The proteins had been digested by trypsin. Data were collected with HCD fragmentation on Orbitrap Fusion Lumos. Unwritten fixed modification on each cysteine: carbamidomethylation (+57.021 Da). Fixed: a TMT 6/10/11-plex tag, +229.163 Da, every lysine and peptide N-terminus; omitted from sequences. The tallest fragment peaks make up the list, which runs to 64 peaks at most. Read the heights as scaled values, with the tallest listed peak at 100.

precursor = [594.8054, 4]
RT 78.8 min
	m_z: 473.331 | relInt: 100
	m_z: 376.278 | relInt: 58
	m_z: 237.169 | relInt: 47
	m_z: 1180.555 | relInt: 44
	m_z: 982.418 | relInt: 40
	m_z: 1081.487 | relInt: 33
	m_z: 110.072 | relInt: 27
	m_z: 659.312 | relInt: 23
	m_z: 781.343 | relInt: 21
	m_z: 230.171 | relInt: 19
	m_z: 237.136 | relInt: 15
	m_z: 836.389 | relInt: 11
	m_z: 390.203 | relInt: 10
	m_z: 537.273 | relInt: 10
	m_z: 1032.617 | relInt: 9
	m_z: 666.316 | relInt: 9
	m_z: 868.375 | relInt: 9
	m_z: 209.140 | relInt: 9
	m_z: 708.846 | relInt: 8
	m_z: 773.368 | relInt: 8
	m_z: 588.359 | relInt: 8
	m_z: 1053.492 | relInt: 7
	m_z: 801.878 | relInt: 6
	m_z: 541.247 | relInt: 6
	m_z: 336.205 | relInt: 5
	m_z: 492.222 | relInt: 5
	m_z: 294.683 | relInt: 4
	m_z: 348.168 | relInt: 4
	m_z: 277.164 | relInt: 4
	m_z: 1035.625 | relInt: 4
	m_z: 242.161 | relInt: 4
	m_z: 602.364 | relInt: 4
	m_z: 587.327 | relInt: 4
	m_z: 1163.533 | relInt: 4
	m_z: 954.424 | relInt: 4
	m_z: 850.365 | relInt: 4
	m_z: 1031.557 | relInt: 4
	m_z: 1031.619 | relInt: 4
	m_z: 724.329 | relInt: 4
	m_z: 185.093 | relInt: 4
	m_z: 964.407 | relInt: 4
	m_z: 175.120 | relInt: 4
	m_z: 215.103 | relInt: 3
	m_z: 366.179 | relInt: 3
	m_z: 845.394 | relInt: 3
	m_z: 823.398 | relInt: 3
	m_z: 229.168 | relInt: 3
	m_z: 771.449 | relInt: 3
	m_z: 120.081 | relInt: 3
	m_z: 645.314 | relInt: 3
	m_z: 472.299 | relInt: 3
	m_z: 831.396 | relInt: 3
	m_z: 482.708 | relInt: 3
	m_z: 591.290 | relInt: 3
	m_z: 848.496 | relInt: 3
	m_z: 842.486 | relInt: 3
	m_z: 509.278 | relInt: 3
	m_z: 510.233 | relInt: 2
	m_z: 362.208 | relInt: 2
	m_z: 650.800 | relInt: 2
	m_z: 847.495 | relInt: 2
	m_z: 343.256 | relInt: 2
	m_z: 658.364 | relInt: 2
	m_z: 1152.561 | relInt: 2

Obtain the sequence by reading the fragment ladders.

The precursor appears at m/z 594.8054 with charge 4+; its neutral mass is 2375.192 Da.

Here is the y series, read from the C-terminus and starting from water plus a proton (19.018):
y1 376.278: +357.260 = K(+229.16)
y2 473.331: +97.053 = P
y3 588.359: +115.028 = D
Gap from the last y ion to MH+: 1787.84 = a gap that this step does not resolve

b series, read from the N-terminus, starting from a proton (1.007):
b1 390.203: +389.196 = C(+57.02) with the terminal +229.16
b2 537.273: +147.070 = F
b3 666.316: +129.043 = E
b4 781.343: +115.027 = D
b5 868.375: +87.032 = S
b6 982.418: +114.043 = N
b7 1081.487: +99.069 = V
b8 1180.555: +99.068 = V

b 1180.555 plus y 588.359 differs from the neutral mass plus two protons by 608.29 = a gap that this step does not resolve

The steps fix CFEDSNVV(608.29 Da)DPK, where a mass stands for residues that they leave open.

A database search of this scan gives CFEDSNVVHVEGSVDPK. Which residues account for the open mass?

The gap of 608.29 is HVEGSV, calculated 608.292.
Total: 2375.183 Da calculated, 2375.192 Da from the precursor.

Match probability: 99%
Fragment ions:
  110.072 immonium H
  120.081 immonium F
  209.140 int(VH-CO)
  215.103 int(VD)
  230.171 whole tag
  237.136 int(VH)
  237.169 y2^2
  294.683 y3^2
  336.205 int(VVH)
  348.168 int(HVE-H2O)
  362.208 a1
  366.179 int(HVE)
  376.278 y1
  390.203 b1
  473.331 y2
  509.278 a2
  537.273 b2
  588.359 y3
  650.800 b9-NH3^2
  659.312 b9^2
  666.316 b3
  708.846 b10^2
  773.368 b11^2
  781.343 b4
  801.878 b12^2
  836.389 b13-H2O^2
  845.394 b13^2
  850.365 b5-H2O
  868.375 b5
  954.424 a6
  964.407 b6-H2O
  982.418 b6
  1053.492 a7
  1081.487 b7
  1152.561 a8
  1163.533 b8-NH3
  1180.555 b8
Probable co-eluting peptide: IEDALAATR (2+, m/z 594.85): y1 175.120, b2 472.299, b3 587.327, y6 602.364, b4 658.364, b5 771.449, b6 842.486